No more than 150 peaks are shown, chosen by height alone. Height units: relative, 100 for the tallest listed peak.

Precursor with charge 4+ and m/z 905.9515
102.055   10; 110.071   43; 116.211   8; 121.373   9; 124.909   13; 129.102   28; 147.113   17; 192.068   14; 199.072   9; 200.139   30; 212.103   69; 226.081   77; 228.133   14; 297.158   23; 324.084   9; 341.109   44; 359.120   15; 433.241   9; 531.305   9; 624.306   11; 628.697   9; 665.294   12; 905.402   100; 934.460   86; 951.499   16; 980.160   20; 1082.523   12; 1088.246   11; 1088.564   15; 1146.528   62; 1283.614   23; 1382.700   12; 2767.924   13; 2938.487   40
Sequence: ENDPNLSGDDVREGLTAIISIKHPDPQFEGQTK
Match confidence: 0.90
Share of listed intensity explained: 70% | Bond coverage: 8 of 32 | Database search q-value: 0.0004 | Stretches of unproven order: E1-D3, P4-L6, S7-K22, P24-D25, P26-E29, Q31-T32
Assignments: a1 = 102.055, immonium H = 110.071, y1-H2O = 129.102, y1 = 147.113, NL-CO internal = 200.139, PN internal = 212.103, b2-H2O = 226.081, NL internal = 228.133, b3-H2O = 341.109, b3 = 359.120, y4 = 433.241, b6-H2O = 665.294, y8 = 934.460, y27+++ = 980.160, b30+++ = 1082.523, y30+++ = 1088.246, y10 = 1146.528, y11 = 1283.614, y27 = 2938.487

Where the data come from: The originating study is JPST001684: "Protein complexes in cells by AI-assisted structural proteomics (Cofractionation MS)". Source organism: Bacillus subtilis subsp. subtilis str. 168. Protein cleavage by trypsin. Spectra from Q Exactive.